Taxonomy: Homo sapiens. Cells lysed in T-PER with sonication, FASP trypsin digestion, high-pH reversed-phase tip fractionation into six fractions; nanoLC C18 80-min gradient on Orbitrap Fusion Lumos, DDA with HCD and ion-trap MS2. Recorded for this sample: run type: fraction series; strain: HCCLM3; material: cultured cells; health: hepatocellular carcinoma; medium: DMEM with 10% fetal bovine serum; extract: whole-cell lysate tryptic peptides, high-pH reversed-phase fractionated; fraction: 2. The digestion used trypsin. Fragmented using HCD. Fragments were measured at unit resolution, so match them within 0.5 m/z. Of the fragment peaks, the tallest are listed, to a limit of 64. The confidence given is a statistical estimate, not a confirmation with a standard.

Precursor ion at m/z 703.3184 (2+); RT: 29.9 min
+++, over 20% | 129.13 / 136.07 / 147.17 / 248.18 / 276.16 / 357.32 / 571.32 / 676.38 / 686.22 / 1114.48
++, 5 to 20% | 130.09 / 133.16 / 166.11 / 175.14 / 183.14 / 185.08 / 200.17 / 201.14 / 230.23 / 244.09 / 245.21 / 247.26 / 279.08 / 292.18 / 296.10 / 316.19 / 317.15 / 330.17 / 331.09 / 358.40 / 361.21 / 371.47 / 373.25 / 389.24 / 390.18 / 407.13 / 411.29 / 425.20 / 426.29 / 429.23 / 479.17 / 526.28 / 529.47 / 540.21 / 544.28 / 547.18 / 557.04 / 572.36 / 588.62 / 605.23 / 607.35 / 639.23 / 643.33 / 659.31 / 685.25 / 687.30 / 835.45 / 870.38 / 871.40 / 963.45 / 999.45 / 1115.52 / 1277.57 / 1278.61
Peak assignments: [(129.13, "y1-H2O"), (136.07, "Imm-Y"), (147.17, "y1"), (230.23, "y2-H2O"), (248.18, "y2"), (292.18, "b2"), (389.24, "b3-H2O"), (407.13, "b3"), (411.29, "y3"), (571.32, "y4"), (572.36, "y4+i"), (607.35, "b5"), (686.22, "y5"), (687.30, "y5+i"), (835.45, "b7"), (870.38, "y7"), (871.40, "y7+i"), (999.45, "y8"), (1114.48, "y9"), (1115.52, "y9+i"), (1277.57, "y10")]
Suggested sequence: KYDEAIDC(+57.02)YTK - 99%
Modifications: carbamidomethylation on C8 | Intensity explained: 44% | Bond coverage: 10 of 10 | From protein: RNA polymerase II-associated protein 3 (RPAP3, Q9H6T3) | Species: Homo sapiens | Specificity: one end was not made by the enzyme